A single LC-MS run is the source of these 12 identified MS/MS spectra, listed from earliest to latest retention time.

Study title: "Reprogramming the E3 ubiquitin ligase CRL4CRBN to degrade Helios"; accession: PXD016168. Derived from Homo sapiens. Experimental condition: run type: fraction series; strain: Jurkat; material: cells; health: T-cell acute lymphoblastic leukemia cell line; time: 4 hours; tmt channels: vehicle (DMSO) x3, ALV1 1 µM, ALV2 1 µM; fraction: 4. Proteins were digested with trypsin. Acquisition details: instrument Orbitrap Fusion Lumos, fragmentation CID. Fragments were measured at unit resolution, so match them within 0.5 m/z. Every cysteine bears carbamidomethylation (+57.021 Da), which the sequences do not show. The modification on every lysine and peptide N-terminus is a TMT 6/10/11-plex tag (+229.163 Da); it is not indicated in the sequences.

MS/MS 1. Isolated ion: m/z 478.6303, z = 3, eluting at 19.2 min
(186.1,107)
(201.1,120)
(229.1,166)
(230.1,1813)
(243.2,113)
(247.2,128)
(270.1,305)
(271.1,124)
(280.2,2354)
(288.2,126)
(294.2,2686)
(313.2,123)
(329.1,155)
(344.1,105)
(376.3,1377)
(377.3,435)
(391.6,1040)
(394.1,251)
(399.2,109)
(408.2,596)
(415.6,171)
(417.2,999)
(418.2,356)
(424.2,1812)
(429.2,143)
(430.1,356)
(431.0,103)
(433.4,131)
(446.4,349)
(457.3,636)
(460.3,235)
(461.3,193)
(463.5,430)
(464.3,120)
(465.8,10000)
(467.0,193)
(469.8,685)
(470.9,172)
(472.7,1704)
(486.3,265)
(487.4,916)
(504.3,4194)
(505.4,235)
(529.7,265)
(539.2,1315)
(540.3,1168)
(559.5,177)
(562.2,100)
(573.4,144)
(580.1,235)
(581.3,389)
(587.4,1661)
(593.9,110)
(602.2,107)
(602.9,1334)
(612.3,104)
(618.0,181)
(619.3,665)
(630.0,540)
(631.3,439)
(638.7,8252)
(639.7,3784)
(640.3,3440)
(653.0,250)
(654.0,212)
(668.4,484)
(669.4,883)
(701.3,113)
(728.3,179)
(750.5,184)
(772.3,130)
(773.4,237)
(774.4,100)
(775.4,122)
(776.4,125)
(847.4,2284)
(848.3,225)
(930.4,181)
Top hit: FLPTLEQK
Posterior probability: 90%
Next best: none
Matched peaks: 294.2 b3++ | 376.3 y1 | 424.2 y5++ | 465.8 b6++ | 486.3 y2-H2O | 487.4 y2-NH3 | 504.3 y2 | 505.4 y2 M+1 | 587.4 b3 | 847.4 y5 | 848.3 y5 M+1

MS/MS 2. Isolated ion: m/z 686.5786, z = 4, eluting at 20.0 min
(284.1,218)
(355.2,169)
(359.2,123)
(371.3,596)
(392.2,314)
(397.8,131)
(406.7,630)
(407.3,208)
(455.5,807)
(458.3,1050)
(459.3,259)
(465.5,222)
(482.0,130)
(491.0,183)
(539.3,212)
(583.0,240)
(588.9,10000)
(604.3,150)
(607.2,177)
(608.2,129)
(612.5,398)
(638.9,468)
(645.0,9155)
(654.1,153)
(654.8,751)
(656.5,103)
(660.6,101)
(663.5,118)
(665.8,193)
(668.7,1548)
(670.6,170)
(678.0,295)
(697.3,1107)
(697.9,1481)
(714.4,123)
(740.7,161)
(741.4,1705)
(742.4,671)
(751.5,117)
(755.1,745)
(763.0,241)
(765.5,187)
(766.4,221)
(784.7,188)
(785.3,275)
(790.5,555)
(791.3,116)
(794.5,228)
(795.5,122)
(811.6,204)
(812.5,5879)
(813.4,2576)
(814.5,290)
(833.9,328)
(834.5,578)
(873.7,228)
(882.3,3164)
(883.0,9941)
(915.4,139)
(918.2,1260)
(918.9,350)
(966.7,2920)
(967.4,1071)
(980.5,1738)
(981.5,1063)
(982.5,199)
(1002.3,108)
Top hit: EVPGEAPAPSADPARPHACPDCGR
Posterior probability: 99%
Next best: none
Matched peaks: 392.2 y3 | 455.5 b7++ | 458.3 b2 | 459.3 b2 M+1 | 588.9 y16+++ | 612.5 b4 | 645.0 y18+++ | 668.7 y19+++ | 697.3 y12++ | 741.4 b5 | 742.4 b5 M+1 | 755.1 y13++ | 790.5 y14++ | 794.5 b6-H2O | 795.5 b6-H2O M+1 | 812.5 b6 | 813.4 b6 M+1 | 833.9 y15++ | 882.3 y16++ | 918.2 y17++ | 966.7 y18++ | 980.5 b8 | 981.5 b8 M+1

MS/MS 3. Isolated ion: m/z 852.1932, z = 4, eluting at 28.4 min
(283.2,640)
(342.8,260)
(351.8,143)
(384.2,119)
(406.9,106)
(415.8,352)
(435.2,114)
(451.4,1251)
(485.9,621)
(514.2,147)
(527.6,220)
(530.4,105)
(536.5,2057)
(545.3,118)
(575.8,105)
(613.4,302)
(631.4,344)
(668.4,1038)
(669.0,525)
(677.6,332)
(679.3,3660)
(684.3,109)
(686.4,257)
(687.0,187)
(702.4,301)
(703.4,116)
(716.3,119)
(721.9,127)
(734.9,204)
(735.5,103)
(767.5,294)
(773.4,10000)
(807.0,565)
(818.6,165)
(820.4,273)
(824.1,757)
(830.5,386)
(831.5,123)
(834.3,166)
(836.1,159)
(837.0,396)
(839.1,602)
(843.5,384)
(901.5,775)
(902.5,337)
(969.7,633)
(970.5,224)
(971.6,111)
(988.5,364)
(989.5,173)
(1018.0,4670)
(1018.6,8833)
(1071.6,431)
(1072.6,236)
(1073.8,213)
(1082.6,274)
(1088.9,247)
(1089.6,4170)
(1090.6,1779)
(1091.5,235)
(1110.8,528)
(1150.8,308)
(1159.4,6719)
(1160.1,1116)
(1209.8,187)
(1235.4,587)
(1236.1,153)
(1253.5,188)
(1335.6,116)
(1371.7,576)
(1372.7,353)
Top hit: AQTTAQASTPGQPPPQPQAPSHAAGQSALPQR
Posterior probability: 90%
Next best: none
Matched peaks: 451.4 b7++ | 536.5 b9-H2O++ | 613.4 b4-H2O | 631.4 b4 | 679.3 y20+++ | 702.4 b5 | 703.4 b5 M+1 | 773.4 y23+++ | 830.5 b6 | 831.5 b6 M+1 | 901.5 b7 | 902.5 b7 M+1 | 969.7 y19++ | 988.5 b8 | 989.5 b8 M+1 | 1018.0 y20++ | 1071.6 b9-H2O | 1089.6 b9 | 1090.6 b9 M+1 | 1110.8 y22++ | 1159.4 y23++ | 1371.7 b12

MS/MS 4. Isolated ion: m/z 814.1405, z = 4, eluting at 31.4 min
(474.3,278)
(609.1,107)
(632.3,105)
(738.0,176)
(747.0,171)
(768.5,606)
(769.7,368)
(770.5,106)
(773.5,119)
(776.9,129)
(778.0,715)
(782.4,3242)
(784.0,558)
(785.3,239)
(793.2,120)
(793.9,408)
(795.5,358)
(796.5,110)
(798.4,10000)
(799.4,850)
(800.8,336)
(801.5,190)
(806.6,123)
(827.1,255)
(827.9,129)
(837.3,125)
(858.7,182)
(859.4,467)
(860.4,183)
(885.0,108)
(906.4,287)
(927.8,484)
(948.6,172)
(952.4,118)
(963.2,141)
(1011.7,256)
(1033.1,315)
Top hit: EDSM(+15.99)EDRGEEDDSLAIKPPQQM(+15.99)SR
Posterior probability: 90%
Next best: none
Matched peaks: 474.3 b2 | 859.4 y7 | 860.4 y7 M+1

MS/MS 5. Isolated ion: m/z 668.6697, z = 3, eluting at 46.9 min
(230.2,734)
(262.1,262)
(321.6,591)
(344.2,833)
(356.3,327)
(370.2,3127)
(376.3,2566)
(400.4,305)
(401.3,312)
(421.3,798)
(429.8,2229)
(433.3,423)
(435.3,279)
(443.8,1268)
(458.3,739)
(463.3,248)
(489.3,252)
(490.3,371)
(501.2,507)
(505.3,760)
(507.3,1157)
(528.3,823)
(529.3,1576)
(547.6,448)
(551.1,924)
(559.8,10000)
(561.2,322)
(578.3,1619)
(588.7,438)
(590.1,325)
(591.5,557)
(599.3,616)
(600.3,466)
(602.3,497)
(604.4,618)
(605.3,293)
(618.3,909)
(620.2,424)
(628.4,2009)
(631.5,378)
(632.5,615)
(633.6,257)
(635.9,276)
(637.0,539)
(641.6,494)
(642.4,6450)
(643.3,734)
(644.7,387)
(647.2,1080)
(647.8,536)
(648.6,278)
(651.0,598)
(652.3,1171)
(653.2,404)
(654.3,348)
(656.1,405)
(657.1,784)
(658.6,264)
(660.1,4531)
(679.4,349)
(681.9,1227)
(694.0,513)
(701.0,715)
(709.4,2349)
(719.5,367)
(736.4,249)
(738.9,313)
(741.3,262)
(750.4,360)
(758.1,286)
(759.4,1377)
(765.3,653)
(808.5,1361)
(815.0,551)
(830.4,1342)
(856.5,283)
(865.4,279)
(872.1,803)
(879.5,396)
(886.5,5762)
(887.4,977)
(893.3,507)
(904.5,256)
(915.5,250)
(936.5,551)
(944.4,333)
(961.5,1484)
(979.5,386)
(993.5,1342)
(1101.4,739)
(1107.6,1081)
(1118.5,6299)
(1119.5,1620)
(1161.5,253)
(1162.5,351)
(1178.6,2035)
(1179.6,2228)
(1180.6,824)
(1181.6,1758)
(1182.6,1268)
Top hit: GLQNPFPQQM(+15.99)QNNSR
Posterior probability: 99%
Next best: none
Matched peaks: 262.1 y2 | 370.2 b5++ | 376.3 y3 | 443.8 b6++ | 490.3 y4 | 528.3 b3 | 559.8 y9++ | 618.3 y5 | 642.4 b4 | 643.3 b4 M+1 | 681.9 y11++ | 738.9 y12++ | 765.3 y6 | 872.1 b13++ | 886.5 b6 | 887.4 b6 M+1 | 893.3 y7 | 1118.5 y9 | 1119.5 y9 M+1

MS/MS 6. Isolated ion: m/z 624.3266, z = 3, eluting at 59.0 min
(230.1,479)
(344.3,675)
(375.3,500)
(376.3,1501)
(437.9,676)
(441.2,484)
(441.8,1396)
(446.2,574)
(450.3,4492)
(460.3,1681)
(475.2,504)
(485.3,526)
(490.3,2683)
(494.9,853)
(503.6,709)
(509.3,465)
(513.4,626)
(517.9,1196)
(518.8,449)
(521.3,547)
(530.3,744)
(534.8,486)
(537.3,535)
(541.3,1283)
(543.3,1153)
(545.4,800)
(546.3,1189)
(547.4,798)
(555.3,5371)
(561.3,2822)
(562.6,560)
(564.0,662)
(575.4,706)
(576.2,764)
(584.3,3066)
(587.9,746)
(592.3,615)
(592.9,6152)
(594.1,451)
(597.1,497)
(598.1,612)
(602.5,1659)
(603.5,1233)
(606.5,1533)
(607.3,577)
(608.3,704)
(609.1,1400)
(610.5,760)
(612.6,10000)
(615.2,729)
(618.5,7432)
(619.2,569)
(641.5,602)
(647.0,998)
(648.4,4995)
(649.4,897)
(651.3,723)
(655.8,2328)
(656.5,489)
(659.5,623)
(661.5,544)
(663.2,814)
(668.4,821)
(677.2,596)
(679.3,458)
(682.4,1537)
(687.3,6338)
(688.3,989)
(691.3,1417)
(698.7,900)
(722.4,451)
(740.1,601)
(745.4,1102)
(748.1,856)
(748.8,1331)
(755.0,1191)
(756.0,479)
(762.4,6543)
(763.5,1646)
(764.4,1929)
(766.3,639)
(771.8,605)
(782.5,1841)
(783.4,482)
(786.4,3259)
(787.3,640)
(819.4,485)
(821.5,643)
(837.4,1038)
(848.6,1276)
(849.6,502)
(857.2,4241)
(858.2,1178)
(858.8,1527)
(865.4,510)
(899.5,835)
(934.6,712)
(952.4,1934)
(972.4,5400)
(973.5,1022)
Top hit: NPMDVWHNSANK
Posterior probability: 99%
Next best: none
Matched peaks: 344.3 b1 | 376.3 y1 | 450.3 y6++ | 490.3 y2 | 543.3 y7++ or y3-H2O | 546.3 b7-H2O++ | 555.3 b7++ | 561.3 y3 | 592.9 y8++ | 612.6 b8++ | 618.5 parent-H2O+++ | 647.0 b9-H2O++ | 648.4 y4 | 649.4 y4 M+1 | 655.8 b9++ | 682.4 b10-H2O++ | 687.3 b4 | 688.3 b4 M+1 | 691.3 b10++ | 745.4 y5-NH3 | 762.4 y5 | 763.5 y5 M+1 | 764.4 y11++ | 786.4 b5 | 787.3 b5 M+1 | 899.5 y6 | 972.4 b6 | 973.5 b6 M+1

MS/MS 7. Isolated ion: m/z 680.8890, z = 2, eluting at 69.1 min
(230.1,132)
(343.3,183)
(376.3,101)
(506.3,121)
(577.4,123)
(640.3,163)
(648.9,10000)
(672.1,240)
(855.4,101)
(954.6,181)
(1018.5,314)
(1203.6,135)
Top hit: IYANM(+15.99)FK
Posterior probability: 90%
Next best: none
Matched peaks: 343.3 b1 | 376.3 y1 | 577.4 b3 | 672.1 parent-H2O++ | 1018.5 y6

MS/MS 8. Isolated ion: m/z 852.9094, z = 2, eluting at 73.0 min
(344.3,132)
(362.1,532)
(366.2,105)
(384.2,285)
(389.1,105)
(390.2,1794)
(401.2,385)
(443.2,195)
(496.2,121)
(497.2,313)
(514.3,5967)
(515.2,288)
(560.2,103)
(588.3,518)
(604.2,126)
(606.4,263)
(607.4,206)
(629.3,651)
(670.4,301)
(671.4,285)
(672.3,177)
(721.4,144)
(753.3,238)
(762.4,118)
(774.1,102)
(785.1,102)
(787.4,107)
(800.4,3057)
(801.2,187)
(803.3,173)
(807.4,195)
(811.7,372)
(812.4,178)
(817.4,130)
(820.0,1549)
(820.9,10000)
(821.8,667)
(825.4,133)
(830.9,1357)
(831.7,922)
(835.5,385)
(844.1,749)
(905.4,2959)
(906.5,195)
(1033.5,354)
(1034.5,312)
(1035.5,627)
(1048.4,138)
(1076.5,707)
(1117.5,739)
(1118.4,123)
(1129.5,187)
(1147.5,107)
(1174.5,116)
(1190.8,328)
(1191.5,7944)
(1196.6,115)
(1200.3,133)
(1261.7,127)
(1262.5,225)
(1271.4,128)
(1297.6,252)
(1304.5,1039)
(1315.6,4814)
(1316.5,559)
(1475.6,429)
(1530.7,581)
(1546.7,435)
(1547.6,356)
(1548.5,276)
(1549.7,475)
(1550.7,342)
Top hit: CPTPDFEDLPER
Posterior probability: 99%
Next best: none
Matched peaks: 362.1 a1 | 384.2 y3-NH3 | 390.2 b1 | 401.2 y3 | 497.2 y4-NH3 | 514.3 y4 | 515.2 y4 M+1 | 588.3 b3 | 629.3 y5 | 800.4 b5 | 801.2 b5 M+1 | 844.1 parent-H2O++ | 905.4 y7 | 906.5 y7 M+1 | 1076.5 b7 | 1117.5 y9 | 1118.4 y9 M+1 | 1191.5 b8 | 1297.6 y11-H2O | 1304.5 b9 | 1315.6 y11 | 1316.5 y11 M+1 | 1530.7 b11

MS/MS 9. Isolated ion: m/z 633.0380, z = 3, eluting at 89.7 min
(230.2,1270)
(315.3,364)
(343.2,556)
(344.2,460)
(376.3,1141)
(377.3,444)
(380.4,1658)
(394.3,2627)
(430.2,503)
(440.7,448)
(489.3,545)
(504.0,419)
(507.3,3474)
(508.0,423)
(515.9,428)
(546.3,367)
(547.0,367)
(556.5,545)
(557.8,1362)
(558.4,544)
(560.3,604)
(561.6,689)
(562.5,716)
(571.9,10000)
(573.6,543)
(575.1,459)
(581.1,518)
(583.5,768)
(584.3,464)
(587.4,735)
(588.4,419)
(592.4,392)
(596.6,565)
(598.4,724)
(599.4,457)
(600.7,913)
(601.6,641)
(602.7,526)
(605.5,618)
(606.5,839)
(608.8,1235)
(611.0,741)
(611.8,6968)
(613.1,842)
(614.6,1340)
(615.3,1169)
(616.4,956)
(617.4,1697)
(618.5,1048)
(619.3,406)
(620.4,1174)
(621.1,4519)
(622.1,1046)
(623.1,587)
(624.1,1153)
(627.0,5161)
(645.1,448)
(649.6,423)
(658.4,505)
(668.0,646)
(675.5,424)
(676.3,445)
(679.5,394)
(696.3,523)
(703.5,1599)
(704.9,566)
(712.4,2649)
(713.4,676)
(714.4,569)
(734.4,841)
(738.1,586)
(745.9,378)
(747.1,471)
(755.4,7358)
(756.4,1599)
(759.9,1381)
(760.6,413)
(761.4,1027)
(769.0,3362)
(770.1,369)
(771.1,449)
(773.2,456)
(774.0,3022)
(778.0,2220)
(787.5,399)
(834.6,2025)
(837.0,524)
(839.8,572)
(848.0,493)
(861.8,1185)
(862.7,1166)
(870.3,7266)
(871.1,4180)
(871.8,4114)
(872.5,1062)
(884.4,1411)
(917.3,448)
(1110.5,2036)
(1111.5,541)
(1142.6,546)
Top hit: LSKPEEPPSIWR
Posterior probability: 99%
Next best: none
Matched peaks: 315.3 a1 | 394.3 b3++ | 430.2 b2 | 507.3 y8++ or b5++ | 571.9 b6++ | 620.4 b7++ | 627.0 parent-H2O+++ | 658.4 y5 | 703.5 b9-H2O++ | 712.4 b9++ | 734.4 y10++ | 755.4 y6 | 756.4 y6 M+1 | 759.9 b10-H2O++ | 769.0 b10++ | 778.0 y11++ | 787.5 b3 | 861.8 b11++ | 884.4 y7 or b4 | 1110.5 y9 | 1111.5 y9 M+1 | 1142.6 b6

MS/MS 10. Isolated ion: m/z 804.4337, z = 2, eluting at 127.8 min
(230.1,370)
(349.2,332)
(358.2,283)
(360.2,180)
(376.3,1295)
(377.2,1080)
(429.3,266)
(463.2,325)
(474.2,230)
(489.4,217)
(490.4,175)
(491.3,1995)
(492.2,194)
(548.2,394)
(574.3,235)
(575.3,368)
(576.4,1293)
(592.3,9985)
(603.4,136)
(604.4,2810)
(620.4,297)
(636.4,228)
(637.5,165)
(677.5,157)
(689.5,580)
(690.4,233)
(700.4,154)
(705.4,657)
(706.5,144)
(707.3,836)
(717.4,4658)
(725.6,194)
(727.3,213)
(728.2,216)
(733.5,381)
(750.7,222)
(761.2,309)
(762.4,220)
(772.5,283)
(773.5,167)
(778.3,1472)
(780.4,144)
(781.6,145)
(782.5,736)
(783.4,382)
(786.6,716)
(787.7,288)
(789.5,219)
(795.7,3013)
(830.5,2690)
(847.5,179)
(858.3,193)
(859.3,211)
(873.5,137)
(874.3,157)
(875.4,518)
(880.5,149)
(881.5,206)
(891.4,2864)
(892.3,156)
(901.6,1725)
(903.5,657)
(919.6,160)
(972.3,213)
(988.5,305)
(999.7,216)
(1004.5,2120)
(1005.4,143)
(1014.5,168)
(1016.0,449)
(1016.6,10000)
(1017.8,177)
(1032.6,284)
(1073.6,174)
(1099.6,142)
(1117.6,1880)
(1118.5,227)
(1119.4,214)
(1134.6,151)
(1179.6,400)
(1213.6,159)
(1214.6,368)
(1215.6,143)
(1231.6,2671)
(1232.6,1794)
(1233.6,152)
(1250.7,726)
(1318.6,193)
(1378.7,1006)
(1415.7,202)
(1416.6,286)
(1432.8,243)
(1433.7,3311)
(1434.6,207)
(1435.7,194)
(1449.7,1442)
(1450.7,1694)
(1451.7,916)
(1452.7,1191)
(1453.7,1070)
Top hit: FNLILADTNSDR
Posterior probability: 99%
Next best: none
Matched peaks: 349.2 a1 | 377.2 y3 or b1 | 463.2 a2 | 491.3 y4 or b2 | 574.3 y5-H2O | 575.3 y5-NH3 | 576.4 a3 | 592.3 y5 | 604.4 b3 | 689.5 a4 | 707.3 y6 | 717.4 b4 | 761.2 y7-NH3 | 778.3 y7 | 795.7 parent-H2O++ | 830.5 b5 | 891.4 y8 | 892.3 y8 M+1 | 901.6 b6 | 999.7 b7-NH3 | 1004.5 y9 | 1005.4 y9 M+1 | 1016.6 b7 | 1117.6 y10 or b8 | 1231.6 y11 | 1232.6 y11 M+1 | 1415.7 b11-H2O | 1416.6 b11-NH3 | 1433.7 b11 | 1434.6 b11 M+1

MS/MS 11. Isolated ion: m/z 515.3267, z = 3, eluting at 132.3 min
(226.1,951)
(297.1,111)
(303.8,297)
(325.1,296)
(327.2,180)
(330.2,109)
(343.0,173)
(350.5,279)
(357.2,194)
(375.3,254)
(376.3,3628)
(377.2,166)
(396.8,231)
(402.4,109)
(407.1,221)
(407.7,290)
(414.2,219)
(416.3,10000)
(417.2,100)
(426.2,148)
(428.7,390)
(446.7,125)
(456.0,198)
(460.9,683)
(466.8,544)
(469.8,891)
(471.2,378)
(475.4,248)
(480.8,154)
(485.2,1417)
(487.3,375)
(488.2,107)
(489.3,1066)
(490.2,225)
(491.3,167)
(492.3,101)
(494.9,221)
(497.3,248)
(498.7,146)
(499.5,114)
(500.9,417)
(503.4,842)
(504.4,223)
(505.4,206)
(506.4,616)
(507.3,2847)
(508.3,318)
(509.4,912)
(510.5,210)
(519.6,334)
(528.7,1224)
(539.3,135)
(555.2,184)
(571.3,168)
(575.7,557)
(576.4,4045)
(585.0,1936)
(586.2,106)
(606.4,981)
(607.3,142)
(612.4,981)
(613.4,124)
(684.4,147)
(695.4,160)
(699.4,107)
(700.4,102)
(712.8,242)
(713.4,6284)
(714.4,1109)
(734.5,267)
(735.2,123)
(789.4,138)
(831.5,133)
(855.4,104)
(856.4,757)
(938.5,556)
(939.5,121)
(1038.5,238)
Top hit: LVGITPQVMK
Posterior probability: 99%
Next best: none
Matched peaks: 303.8 y3++ | 376.3 y1 | 377.2 y1 M+1 | 396.8 b6-H2O++ | 416.3 y5++ | 460.9 b7-H2O++ | 466.8 y6++ | 469.8 b7++ | 471.2 a3 | 489.3 y2-H2O | 490.2 y2-H2O M+1 | 507.3 y2 | 508.3 y2 M+1 | 509.4 parent-H2O+++ | 585.0 b9++ | 606.4 y3 | 607.3 y3 M+1 | 612.4 b4 | 613.4 b4 M+1 | 713.4 b5 | 714.4 b5 M+1 | 734.5 y4 | 938.5 b7 | 939.5 b7 M+1

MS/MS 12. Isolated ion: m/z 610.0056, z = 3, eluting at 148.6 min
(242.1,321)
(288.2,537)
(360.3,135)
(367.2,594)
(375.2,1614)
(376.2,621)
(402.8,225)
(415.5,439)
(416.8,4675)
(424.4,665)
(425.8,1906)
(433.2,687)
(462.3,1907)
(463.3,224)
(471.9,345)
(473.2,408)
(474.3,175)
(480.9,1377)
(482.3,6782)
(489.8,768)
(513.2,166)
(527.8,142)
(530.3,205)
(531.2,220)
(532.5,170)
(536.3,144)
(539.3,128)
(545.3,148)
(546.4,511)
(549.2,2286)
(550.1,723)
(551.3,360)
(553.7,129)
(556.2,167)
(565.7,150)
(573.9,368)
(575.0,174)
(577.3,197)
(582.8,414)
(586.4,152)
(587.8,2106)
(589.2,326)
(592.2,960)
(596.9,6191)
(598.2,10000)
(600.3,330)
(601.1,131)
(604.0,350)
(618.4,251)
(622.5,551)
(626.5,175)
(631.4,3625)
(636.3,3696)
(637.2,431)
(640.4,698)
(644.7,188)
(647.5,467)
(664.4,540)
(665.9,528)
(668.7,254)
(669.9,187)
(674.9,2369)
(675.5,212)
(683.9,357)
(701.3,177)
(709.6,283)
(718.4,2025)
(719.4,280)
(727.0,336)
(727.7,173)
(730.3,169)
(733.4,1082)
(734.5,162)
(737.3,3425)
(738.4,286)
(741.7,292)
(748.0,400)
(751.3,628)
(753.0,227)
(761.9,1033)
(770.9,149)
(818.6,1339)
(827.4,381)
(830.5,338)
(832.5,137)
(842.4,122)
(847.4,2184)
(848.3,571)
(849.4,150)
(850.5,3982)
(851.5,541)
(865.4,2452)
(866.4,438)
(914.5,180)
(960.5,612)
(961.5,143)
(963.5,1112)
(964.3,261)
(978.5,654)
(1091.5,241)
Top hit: SSFISVLQTSSSSLR
Posterior probability: 99%
Next best: none
Matched peaks: 288.2 y2 | 375.2 y3 | 425.8 b6++ | 433.2 y8++ | 462.3 y4 | 463.3 y4 M+1 | 480.9 y9-H2O++ | 482.3 b7++ | 489.8 y9++ | 531.2 y5-H2O | 546.4 b8++ | 549.2 y5 | 550.1 y5 M+1 | 582.8 y11++ | 587.8 b9-H2O++ | 596.9 b9++ | 631.4 b10-H2O++ | 636.3 y6 | 637.2 y6 M+1 | 640.4 b10++ | 664.4 b4 | 674.9 b11-H2O++ | 683.9 b11++ | 718.4 b12-H2O++ | 733.4 b5-H2O | 734.5 b5-H2O M+1 | 737.3 y7 | 738.4 y7 M+1 | 751.3 b5 | 761.9 b13-H2O++ | 818.6 b14-H2O++ | 827.4 b14++ | 847.4 y8-H2O | 850.5 b6 | 851.5 b6 M+1 | 865.4 y8 | 866.4 y8 M+1 | 963.5 b7 | 964.3 b7 M+1 | 978.5 y9 | 1091.5 b8